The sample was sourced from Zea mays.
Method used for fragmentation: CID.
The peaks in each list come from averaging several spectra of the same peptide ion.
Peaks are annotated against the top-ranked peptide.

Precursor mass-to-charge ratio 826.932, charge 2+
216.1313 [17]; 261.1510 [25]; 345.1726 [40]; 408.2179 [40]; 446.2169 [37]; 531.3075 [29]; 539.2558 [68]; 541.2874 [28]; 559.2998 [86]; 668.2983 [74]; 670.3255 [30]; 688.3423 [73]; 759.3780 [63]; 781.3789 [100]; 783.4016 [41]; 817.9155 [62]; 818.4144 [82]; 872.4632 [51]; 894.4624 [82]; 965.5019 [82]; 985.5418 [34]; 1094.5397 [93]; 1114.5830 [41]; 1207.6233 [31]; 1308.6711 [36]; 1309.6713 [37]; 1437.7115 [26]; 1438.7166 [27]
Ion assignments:
y2 +NK: 261.1510
y3 +F: 408.2179
y4 +M: 539.2558
y5 +E: 668.2983
y6 +L: 781.3789
y7 +L: 894.4624
y8 +A: 965.5019
y9 +E: 1094.5397
y10 +L: 1207.6233
y11 +T: 1308.6711
y12 +E: 1437.7115
y13²⁺ +K: 783.4016
b2 +SK: 216.1313
b3 +E: 345.1726
b4 +T: 446.2169
b5 +L: 559.2998
b6 +E: 688.3423
b7 +A: 759.3780
b8 +L: 872.4632
b9 +L: 985.5418
b10 +E: 1114.5830
b5-H2O: 541.2874
b6-H2O: 670.3255
a5: 531.3075
p-H2O²⁺: 817.9155
p-NH3²⁺: 818.4144
y11+i: 1309.6713
y12+i: 1438.7166
Interpretation: SKETLEALLEMFNK
Confidence: 99%
Not ruled out: none found
Share of listed intensity explained: 100%
Cleavages seen: 12 of 13